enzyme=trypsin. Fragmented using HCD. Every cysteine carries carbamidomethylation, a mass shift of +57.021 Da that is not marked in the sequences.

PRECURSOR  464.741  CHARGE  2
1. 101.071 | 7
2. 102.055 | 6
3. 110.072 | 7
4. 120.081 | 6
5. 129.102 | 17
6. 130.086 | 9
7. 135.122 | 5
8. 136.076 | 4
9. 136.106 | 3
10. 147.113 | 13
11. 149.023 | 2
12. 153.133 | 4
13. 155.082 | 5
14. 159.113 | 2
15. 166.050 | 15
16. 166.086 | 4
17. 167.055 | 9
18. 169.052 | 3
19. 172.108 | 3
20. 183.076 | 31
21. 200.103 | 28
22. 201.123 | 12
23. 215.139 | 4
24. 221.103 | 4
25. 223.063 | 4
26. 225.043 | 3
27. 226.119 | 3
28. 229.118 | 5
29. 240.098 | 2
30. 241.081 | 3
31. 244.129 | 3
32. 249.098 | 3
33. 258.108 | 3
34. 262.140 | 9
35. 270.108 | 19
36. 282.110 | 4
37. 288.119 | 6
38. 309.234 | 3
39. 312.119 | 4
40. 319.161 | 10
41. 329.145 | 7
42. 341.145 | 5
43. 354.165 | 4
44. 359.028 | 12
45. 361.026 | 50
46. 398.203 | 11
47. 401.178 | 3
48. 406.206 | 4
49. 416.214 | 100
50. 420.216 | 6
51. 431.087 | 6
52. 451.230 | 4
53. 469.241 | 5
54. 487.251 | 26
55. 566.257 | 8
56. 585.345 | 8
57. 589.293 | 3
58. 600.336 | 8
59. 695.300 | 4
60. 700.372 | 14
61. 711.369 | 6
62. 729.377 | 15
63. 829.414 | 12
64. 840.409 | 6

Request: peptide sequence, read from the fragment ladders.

The precursor has m/z 464.741 and charge 2+, which gives a neutral mass of 927.467 Da.

y-ion series, C-terminus onward, starting at 19.018 (water plus a proton):
y1 147.113: +128.095 = K
y2 262.140: +115.027 = D
y3 319.161: +57.021 = G
y4 416.214: +97.053 = P
y5 487.251: +71.037 = A
y6 600.336: +113.085 = L/I
y7 729.377: +129.041 = E
Beyond the last y ion, up to the whole peptide (MH+): 199.10 = a gap that could be A + Q

Take a proton (1.007) as the start and read the b series from the N-terminus:
b2 200.103: +199.096 = a gap that could be A + Q
b3 329.145: +129.042 = E

That gives <199.096>ELAPGDK; these steps do not settle the rest. Any L could be I.

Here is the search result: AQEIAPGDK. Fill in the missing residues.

AQ accounts for the 199.096 gap (calc. 199.096).
Calculated mass 927.466 Da; observed 927.467 Da.

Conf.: high
Annotated peaks:
101.071: immonium Q
102.055: immonium E
129.102: y(1)-H2O
130.086: y(1)-NH3
147.113: y(1)
155.082: internal-PG
172.108: a(2)
183.076: b(2)-NH3
200.103: b(2)
226.119: internal-APG
240.098: internal-QE-H2O
244.129: y(5)²⁺
258.108: internal-QE
262.140: y(2)
270.108: internal-PGD
312.119: b(3)-NH3
319.161: y(3)
329.145: b(3)
341.145: internal-APGD
398.203: y(4)-H2O
416.214: y(4)
420.216: y(8)-H2O²⁺
469.241: y(5)-H2O
487.251: y(5)
600.336: y(6)
711.369: y(7)-H2O
729.377: y(7)
840.409: y(8)-NH3